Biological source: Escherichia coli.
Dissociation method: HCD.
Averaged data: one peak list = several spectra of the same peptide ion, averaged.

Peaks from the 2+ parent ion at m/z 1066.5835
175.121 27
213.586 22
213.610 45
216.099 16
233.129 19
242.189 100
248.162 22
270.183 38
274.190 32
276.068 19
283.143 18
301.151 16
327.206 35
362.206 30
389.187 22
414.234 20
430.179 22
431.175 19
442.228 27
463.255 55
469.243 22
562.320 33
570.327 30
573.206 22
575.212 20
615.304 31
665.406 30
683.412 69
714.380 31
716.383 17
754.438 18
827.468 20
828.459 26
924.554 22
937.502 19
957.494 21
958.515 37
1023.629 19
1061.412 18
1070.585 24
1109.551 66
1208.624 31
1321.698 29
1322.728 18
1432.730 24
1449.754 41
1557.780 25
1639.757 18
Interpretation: [Carbamidomethyl]-VLGDKIQLVGDDLFVTNTK, probability 99%
PTMs: carbamidomethylation on the N-terminus
Elemental formula: C95H158N24O31
Calculated monoisotopic mass: 2131.1525 Da
Intensity explained: 57%
Taxon: Escherichia coli
Marked peaks:
175.121 27 ?
213.586 22 ?
213.610 45 ?
216.099 16 int TN
233.129 19 ?
242.189 100 a2
248.162 22 y2
270.183 38 b2
274.190 32 ?
276.068 19 ?
283.143 18 ?
301.151 16 int GDK
327.206 35 b3
362.206 30 y3
389.187 22 ?
414.234 20 a4
430.179 22 ?
431.175 19 ?
442.228 27 b4
463.255 55 y4
469.243 22 ?
562.320 33 y5
570.327 30 b5
573.206 22 ?
575.212 20 ?
615.304 31 ?
665.406 30 b6-H2O
683.412 69 b6
714.380 31 ?
716.383 17 y13-H2O²⁺
754.438 18 ?
827.468 20 ?
828.459 26 ?
924.554 22 b8
937.502 19 y8
957.494 21 ?
958.515 37 ?
1023.629 19 b9
1061.412 18 ?
1070.585 24 ?
1109.551 66 y10
1208.624 31 y11
1321.698 29 y12
1322.728 18 ?
1432.730 24 y13-NH3
1449.754 41 y13
1557.780 25 ?
1639.757 18 ?